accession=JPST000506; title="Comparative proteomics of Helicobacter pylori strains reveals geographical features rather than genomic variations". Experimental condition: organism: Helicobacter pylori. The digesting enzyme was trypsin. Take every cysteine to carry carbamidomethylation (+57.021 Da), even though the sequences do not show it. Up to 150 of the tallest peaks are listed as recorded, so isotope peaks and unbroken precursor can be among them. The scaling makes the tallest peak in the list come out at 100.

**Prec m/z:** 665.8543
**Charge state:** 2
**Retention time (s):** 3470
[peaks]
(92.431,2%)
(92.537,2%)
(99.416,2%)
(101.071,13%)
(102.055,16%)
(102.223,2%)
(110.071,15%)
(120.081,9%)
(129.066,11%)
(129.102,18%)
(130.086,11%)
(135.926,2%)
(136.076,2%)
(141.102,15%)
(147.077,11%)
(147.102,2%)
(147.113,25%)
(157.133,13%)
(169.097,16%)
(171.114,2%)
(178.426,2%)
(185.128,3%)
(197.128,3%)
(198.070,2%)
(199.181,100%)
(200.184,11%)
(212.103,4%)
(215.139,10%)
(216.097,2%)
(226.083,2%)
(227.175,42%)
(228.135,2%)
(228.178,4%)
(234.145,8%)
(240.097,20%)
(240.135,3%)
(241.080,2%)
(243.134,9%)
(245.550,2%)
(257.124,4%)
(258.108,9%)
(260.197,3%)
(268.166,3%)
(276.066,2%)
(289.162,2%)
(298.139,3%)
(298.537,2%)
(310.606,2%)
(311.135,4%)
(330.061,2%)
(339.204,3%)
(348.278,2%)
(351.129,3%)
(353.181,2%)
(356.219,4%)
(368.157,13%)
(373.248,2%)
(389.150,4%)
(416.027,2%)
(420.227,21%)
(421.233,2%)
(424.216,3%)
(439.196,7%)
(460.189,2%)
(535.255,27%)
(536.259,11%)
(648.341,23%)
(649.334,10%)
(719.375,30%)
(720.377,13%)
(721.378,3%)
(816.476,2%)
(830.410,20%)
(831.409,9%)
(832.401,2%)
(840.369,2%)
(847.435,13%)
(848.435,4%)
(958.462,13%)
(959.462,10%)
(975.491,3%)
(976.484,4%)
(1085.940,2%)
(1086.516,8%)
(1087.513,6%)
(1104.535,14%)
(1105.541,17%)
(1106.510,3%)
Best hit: LLEQQALDCLK, probability 50% or ILEQQALDCLK, probability 50%
The I/L forms fit the peaks equally well.
Precursor neutral mass: 1329.694 Da
Annotated peaks for the first candidate:
101.07: Q immonium
102.06: E immonium
129.10: y1-H2O+
130.09: y1-NH3+
147.11: y1+
157.13: int. AL-CO
185.13: int. AL
199.18: a2+
200.18: a2+ M+1
215.14: int. LE-CO
227.18: b2+
228.18: b2+ M+1
240.10: int. EQ-H2O
243.13: int. LE
257.12: int. QQ
258.11: int. EQ
260.20: y2+
276.07: int. DC
356.22: b3+
389.15: int. LDC
420.23: y3+
421.23: y3+ M+1
424.22: y7++
460.19: int. ALDC
535.26: y4+
536.26: y4+ M+1
648.34: y5+
719.38: y6+
720.38: y6+ M+1
721.38: y6+ M+2
830.41: y7-NH3+
831.41: y7-NH3+ M+1
847.44: y7+
848.44: y7+ M+1
958.46: y8-NH3+
959.46: y8-NH3+ M+1
975.49: y8+
1086.52: y9-H2O+
1087.51: y9-H2O+ M+1
1104.54: y9+
1105.54: y9+ M+1